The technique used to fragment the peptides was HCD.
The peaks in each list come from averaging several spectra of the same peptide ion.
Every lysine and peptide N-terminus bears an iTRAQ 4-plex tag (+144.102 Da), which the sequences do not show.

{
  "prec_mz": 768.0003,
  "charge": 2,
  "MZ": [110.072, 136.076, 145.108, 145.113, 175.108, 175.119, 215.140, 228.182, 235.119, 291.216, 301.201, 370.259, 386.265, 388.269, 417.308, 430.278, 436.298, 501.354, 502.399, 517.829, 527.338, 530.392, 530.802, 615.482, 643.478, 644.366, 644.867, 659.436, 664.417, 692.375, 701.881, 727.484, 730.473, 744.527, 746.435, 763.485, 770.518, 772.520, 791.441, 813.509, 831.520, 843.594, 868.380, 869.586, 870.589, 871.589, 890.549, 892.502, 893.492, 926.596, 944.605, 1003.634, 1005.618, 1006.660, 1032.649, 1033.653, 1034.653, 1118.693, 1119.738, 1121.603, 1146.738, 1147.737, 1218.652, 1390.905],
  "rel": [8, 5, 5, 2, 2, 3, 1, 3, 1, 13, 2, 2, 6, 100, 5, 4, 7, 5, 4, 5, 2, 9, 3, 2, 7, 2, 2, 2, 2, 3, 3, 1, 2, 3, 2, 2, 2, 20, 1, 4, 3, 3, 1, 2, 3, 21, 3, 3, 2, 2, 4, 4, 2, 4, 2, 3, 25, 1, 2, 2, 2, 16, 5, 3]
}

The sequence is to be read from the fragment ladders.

The precursor has m/z 768.0003 and charge 2+, which gives a neutral mass of 1533.986 Da.

Take water plus a proton (19.018) as the start and read the y series from the C-terminus:
y1 291.216: +272.198 = K(+144.10)
y2 388.269: +97.053 = P
y3 501.354: +113.085 = L/I
y4 664.417: +163.063 = Y
y5 763.485: +99.068 = V
y7 1005.618: +242.133 = possibly E + L/I
y8 1118.693: +113.075 = L/I
Beyond the last y ion, up to the whole peptide (MH+): 416.30 = K(+144.10) with the terminal +144.10

The b-ion series, read from the N-terminus, with a start of 1.007 (one proton):
b1 417.308: +416.301 = K(+144.10) with the terminal +144.10
b2 530.392: +113.084 = L/I
b3 643.478: +113.086 = L/I
b4 772.520: +129.042 = E
b5 871.589: +99.069 = V
b6 1034.653: +163.064 = Y
b7 1147.737: +113.084 = L/I
Mass difference, last b ion to MH+ minus H2O: 369.25 = possibly K(+144.10) + P

The peptide that matches is KIIEVYIPK, with a calculated mass of 1533.986 Da. The mass differences alone cannot distinguish L from I.

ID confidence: 99%
Ion assignments: 136.076 Y immonium, 145.108 tag ion, 291.216 y1, 370.259 y2-18, 388.269 y2, 417.308 b1, 436.298 b5^2, 501.354 y3, 502.399 a2, 517.829 b6^2, 530.392 b2, 615.482 a3, 643.478 b3, 664.417 y4, 744.527 a4, 763.485 y5, 772.520 b4, 843.594 a5, 871.589 b5, 1005.618 y7, 1006.660 a6, 1034.653 b6, 1118.693 y8, 1119.738 a7, 1147.737 b7